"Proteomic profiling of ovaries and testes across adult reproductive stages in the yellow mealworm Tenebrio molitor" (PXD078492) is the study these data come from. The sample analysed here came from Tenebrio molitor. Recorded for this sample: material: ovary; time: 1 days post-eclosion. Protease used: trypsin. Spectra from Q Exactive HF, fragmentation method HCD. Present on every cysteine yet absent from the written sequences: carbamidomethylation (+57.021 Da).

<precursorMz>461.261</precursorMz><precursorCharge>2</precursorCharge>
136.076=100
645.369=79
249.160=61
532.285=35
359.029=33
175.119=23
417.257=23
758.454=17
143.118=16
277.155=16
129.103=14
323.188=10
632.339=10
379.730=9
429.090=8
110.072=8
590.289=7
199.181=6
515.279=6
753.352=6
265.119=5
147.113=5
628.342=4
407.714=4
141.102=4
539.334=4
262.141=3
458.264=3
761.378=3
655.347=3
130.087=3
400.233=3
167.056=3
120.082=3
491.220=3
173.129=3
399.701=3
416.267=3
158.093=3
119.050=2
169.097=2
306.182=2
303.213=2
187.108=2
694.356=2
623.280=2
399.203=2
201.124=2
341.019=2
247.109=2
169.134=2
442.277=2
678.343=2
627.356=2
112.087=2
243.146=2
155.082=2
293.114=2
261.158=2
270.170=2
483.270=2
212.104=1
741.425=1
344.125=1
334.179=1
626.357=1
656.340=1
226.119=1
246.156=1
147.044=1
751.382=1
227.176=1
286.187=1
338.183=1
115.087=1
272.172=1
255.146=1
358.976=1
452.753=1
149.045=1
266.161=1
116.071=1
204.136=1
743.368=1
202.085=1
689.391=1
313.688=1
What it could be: {"YLIDNKR": 0.99}
Cleavages seen: 6 of 6; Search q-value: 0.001; Protein's organism: Tenebrio molitor; Residues whose order the peaks leave open: none
Peaks accounted for:
112.09,Imm-R-NH3
136.08,Imm-Y
158.09,y(1)-NH3
175.12,y(1)
199.18,internal-LI-CO
227.18,internal-LI
243.15,internal-NK
249.16,a(2)
277.16,b(2)
286.19,y(2)-NH3
303.21,y(2)
323.19,y(5)²⁺
379.73,y(6)²⁺
400.23,y(3)-NH3
417.26,y(3)
452.75,p-NH3²⁺
532.29,y(4)
627.36,y(5)-H2O
628.34,y(5)-NH3
645.37,y(5)
741.43,y(6)-NH3
758.45,y(6)